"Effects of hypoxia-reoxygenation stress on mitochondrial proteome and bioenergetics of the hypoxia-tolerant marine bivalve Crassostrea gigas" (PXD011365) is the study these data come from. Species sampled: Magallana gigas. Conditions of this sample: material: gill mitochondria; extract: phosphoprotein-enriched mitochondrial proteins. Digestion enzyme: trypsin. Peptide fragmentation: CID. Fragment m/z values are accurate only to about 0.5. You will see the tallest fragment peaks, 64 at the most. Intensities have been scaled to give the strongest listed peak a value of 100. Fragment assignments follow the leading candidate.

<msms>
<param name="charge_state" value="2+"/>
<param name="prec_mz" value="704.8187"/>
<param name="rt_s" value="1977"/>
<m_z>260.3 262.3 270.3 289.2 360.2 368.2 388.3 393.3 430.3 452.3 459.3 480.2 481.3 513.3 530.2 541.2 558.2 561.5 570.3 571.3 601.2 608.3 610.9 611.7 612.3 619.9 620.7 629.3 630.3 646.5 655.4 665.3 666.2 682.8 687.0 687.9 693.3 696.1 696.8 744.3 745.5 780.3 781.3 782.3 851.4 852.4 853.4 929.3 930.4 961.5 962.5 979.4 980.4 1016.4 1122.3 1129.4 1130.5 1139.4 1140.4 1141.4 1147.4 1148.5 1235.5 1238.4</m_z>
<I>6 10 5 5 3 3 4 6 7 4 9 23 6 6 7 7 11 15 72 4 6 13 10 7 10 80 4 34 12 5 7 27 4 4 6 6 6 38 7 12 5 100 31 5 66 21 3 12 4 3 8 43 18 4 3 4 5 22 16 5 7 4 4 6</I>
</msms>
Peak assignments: y2 = 262.3, b3 = 270.3, y3 = 393.3, y4 = 480.2, y4 isotope = 481.3, a5 = 530.2, b5-NH3 = 541.2, b5 = 558.2, y10++ = 570.3, y5 = 608.3, y11-H2O++ = 610.9, b6-NH3 = 612.3, y11++ = 619.9, b6 = 629.3, b6 isotope = 630.3, y12++ = 655.4, y6 = 665.3, y6 isotope = 666.2, p-H2O++ = 696.1, b7 = 744.3, b7 isotope = 745.5, y7 = 780.3, y7 isotope = 781.3, y8 = 851.4, y8 isotope = 852.4, b9 = 929.3, b9 isotope = 930.4, y9-H2O = 961.5, y9 = 979.4, y9 isotope = 980.4, b10 = 1016.4, y10-NH3 = 1122.3, b11-H2O = 1129.4, b11-NH3 = 1130.5, y10 = 1139.4, y10 isotope = 1140.4, b11 = 1147.4, b11 isotope = 1148.5, y11 = 1238.4
Proposed sequence: VAVC(cam)QAN(deam)GQSMSR (99%)
Calculated monoisotopic mass: 1407.6235 Da
Mass error: -0.5 ppm
Share of listed intensity explained: 84%
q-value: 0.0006
From protein: Uncharacterized protein (A0A8W8KNR0)
Protein positions: 31-43